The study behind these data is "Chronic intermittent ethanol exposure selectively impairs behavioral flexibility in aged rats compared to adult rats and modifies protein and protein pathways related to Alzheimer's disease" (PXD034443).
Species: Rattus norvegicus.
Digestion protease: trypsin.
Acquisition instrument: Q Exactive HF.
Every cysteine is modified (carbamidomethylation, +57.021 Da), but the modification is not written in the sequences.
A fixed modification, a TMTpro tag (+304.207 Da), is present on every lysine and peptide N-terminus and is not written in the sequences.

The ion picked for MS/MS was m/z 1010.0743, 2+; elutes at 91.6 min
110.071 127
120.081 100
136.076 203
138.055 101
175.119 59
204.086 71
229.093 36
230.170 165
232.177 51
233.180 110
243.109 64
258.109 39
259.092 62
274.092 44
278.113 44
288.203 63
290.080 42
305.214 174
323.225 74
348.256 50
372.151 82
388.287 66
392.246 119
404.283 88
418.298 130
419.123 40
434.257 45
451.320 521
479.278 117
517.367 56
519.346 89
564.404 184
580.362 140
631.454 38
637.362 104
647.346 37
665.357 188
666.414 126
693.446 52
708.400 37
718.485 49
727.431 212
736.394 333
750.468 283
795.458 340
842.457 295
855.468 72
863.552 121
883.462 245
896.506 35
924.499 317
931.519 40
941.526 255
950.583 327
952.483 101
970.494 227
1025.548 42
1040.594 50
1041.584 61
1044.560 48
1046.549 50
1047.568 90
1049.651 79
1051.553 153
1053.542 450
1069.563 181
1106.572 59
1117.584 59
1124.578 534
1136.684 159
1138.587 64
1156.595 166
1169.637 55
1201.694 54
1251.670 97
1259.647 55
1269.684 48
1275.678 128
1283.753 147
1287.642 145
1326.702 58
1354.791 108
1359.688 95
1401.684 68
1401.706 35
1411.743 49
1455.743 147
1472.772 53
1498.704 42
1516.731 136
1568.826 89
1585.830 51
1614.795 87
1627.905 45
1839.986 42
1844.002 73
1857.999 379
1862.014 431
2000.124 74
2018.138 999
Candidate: SSWAFSVSLGELK, 99%
Formula: C81[13C]14H149N17[15N]4O26 | Calculated monoisotopic mass: 2018.1334 Da | Protein match: TBC1 domain family member 17 (Tbc1d17, A6JAS9) | Residues the ladder does not order: none
Matched peaks: F immonium at 120.08 | tag ion at 305.21 | b1 at 392.25 | y1 at 451.32 | b2 at 479.28 | y2 at 564.40 | a3 at 637.36 | b3-H2O at 647.35 | b3 at 665.36 | y3 at 693.45 | a4 at 708.40 | b4 at 736.39 | y4 at 750.47 | a5 at 855.47 | y5 at 863.55 | b5 at 883.46 | y6 at 950.58 | b6-H2O at 952.48 | b6 at 970.49 | y7 at 1049.65 | b7-H2O at 1051.55 | b7 at 1069.56 | y8 at 1136.68 | b8-H2O at 1138.59 | b8 at 1156.60 | b9-H2O at 1251.67 | b9 at 1269.68 | y9 at 1283.75 | b10 at 1326.70 | y10 at 1354.79 | b11 at 1455.74 | b12 at 1568.83 | y12 at 1627.91